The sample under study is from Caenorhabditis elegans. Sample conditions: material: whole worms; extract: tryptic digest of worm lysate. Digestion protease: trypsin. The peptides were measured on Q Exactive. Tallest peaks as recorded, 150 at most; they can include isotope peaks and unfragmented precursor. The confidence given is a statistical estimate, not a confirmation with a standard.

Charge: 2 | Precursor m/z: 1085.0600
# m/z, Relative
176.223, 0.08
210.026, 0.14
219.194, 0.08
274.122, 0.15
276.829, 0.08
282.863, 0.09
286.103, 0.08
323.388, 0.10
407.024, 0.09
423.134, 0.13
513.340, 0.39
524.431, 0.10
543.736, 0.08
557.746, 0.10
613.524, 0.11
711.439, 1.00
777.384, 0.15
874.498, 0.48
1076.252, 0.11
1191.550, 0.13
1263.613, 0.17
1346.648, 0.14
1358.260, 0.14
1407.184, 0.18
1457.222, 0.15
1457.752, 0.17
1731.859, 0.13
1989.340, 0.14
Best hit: IC(+57.02)FDQSGNFLLYPTPIGVK - 60%
Observed mass: 2168.105 Da
Peak identities: 274.122 = b2+; 423.134 = internal C(+57.02)FD; 513.340 = y5+; 711.439 = y7+; 874.498 = y8+